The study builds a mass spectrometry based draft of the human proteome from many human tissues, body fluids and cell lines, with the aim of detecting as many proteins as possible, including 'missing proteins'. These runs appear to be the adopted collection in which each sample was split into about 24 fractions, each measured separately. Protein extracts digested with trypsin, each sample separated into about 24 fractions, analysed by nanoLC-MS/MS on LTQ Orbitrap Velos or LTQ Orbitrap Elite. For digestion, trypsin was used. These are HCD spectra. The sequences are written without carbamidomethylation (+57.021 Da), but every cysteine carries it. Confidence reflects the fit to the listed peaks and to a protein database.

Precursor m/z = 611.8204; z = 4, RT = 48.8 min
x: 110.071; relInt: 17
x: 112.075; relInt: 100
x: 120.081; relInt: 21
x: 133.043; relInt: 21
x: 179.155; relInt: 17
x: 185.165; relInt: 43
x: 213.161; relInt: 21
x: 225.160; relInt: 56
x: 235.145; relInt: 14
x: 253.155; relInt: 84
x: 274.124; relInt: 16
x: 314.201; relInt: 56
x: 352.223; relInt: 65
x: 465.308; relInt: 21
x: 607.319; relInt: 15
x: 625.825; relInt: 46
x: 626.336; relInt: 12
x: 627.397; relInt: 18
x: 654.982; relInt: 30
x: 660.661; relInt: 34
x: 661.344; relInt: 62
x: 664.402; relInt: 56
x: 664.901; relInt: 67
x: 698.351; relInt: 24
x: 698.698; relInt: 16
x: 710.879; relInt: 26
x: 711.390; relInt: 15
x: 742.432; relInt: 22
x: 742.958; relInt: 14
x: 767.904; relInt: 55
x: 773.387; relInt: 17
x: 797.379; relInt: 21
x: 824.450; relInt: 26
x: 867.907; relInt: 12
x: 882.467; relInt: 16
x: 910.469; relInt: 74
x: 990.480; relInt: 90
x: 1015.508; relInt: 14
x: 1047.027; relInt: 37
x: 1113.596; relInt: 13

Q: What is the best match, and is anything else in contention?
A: [Acetyl]-PLVLCGDLNVAHEEIDLRNPK
Conf.: very strong, 99%

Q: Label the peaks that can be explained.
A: y5 (627.397); y5^2 (314.201); y6 (742.432); y9 (1113.596); y10^2 (625.825); y11^2 (661.344); y12^2 (710.879); y13^2 (767.904); y14^2 (824.450); y16^3 (607.319); y17^2 (990.480); y17^3 (660.661); y18^2 (1047.027); y18^3 (698.351); b2 (253.155); b3 (352.223); b4 (465.308); b7 (797.379); b8 (910.469); b2-18 (235.145); a1 (112.075); a2 (225.160); internal-LV-28 (185.165); internal-LV (213.161); internal-LC (274.124); H immonium (110.071); C(cam) immonium (133.043)